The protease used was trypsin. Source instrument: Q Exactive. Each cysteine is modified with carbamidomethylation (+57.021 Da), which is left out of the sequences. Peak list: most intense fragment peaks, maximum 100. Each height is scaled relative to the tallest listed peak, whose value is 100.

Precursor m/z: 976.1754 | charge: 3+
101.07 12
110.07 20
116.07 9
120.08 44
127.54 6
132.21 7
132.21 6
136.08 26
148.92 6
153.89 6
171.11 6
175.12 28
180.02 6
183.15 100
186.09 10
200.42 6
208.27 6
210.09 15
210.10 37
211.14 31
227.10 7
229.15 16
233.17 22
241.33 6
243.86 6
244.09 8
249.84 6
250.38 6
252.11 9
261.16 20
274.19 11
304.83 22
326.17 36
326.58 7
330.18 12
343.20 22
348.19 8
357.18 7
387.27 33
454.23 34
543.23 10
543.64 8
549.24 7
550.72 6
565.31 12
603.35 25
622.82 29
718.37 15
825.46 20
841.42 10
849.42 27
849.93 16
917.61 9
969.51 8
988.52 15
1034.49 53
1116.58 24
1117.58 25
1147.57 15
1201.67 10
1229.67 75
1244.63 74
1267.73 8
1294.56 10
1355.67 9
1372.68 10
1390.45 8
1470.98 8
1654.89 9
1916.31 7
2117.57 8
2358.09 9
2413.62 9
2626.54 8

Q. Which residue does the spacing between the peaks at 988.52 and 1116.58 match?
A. Peak-to-peak difference 128.06; matches glutamine (Q), residue mass 128.06.

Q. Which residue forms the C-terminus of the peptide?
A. R (arginine).

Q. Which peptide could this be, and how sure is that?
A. FLSLINHYQIPLDQPLGQMDTDLVR
P(correct): 99%

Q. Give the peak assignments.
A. 101.07 (imm. Q), 110.07 (imm. H), 120.08 (imm. F), 136.08 (imm. Y), 171.11 (internal LG), 175.12 (y1), 183.15 (internal IP-CO), 186.09 (internal GQ), 211.14 (internal IP), 233.17 (a2), 244.09 (internal DQ), 252.11 (internal NH), 261.16 (b2), 274.19 (y2), 326.17 (internal PLD), 330.18 (b3-H2O), 348.19 (b3), 357.18 (internal LDQ), 387.27 (y3), 454.23 (internal PLDQ), 543.23 (internal NHYQ), 603.35 (y5), 622.82 (y11 2+), 718.37 (y6), 825.46 (b7), 849.42 (y7), 988.52 (b8), 1034.49 (y9), 1116.58 (b9), 1117.58 (b9 isotope), 1147.57 (y10), 1201.67 (a10), 1229.67 (b10), 1244.63 (y11), 1355.67 (y12-NH3), 1372.68 (y12)

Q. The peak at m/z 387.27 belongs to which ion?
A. The ion observed at m/z 387.27 is y3. It represents the last 3 residues (LVR), charge 1+.